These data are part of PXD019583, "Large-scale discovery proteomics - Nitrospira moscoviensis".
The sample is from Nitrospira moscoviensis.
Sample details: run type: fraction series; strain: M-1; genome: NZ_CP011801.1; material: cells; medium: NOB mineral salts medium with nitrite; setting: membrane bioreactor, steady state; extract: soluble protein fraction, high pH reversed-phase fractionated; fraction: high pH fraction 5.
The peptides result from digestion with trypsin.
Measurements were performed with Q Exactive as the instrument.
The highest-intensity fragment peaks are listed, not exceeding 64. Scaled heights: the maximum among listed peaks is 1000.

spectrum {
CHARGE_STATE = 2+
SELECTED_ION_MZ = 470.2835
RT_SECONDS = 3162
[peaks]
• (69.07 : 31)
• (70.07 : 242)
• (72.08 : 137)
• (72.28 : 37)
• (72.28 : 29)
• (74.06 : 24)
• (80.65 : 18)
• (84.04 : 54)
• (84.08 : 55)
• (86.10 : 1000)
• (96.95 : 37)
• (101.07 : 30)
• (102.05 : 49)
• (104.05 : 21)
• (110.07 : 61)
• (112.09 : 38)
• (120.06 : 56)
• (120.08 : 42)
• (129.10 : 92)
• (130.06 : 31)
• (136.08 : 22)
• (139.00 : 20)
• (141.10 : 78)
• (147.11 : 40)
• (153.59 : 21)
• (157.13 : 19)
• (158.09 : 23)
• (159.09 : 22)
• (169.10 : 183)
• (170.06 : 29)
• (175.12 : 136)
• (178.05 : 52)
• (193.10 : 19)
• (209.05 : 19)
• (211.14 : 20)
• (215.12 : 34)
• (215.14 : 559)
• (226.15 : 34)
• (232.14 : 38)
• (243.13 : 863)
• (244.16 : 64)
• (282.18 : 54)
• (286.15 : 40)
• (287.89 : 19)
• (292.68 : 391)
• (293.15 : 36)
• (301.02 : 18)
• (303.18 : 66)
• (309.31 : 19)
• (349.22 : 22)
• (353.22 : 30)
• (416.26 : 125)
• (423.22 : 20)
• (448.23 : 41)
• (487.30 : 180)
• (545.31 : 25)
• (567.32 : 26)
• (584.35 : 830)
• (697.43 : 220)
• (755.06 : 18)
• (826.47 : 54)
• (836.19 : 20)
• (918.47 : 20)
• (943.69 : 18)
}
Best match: IELPAIAGR
Certainty: 0.99
Elemental formula: C42H74N12O12
Monoisotopic mass: 938.5549 Da
Taxon: Nitrospira moscoviensis
Precursor neutral mass: 938.552 Da
Fragment ions: 70.07 imm P | 84.04 imm E-H2O | 86.10 imm L/I | 102.05 imm E | 112.09 imm R-NH3 | 141.10 int PA-CO | 158.09 y1-NH3 | 169.10 int PA | 175.12 y1 | 211.14 int LP | 215.12 y2-NH3 | 215.14 a2 | 232.14 y2 | 243.13 b2 | 282.18 int LPA | 286.15 y3-NH3 | 292.68 y6++ | 303.18 y3 | 349.22 y7++ | 353.22 int PAIA | 416.26 y4 | 487.30 y5 | 567.32 y6-NH3 | 584.35 y6 | 697.43 y7 | 826.47 y8